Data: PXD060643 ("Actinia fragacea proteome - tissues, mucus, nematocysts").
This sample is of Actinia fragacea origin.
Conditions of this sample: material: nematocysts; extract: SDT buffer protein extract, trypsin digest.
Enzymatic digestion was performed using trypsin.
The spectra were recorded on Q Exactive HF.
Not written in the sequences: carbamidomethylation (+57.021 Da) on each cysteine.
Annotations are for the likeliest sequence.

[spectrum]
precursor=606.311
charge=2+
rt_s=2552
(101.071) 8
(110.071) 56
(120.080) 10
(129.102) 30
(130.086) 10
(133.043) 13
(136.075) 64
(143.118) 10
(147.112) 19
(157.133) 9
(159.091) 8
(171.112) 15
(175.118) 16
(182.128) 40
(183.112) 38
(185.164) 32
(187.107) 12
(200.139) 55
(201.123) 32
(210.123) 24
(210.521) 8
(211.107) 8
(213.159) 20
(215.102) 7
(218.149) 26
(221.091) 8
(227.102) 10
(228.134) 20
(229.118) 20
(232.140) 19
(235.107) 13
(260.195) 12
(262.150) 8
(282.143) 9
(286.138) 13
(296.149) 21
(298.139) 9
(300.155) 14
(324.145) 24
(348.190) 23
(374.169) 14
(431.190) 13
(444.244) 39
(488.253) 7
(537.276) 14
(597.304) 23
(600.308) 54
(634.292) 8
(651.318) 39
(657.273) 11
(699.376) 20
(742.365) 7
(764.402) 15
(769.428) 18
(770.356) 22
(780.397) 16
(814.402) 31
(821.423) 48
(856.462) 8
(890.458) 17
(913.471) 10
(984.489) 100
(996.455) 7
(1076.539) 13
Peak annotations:
m/z 175.118: y1 +R
m/z 262.150: y2 +S
m/z 537.276: y4 +FQ
m/z 651.318: y5 +N
m/z 764.402: y6 +L
m/z 821.423: y7 +G
m/z 984.489: y8 +Y
m/z 228.134: b2 +QV
m/z 634.292: y5-NH3
m/z 210.123: b2-H2O
m/z 211.107: b2-NH3
m/z 374.169: b3-NH3
m/z 431.190: b4-NH3
m/z 101.071: a1
m/z 200.139: a2
m/z 597.304: prec-H2O++
m/z 120.080: imm F
m/z 136.075: imm Y
Peptide: QVYGLNFQSR [firm]
PTMs: none; Formula: C54H82N16O16; Backbone bonds with an ion: 7 of 9; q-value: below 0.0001; Measured neutral mass: 1210.607 Da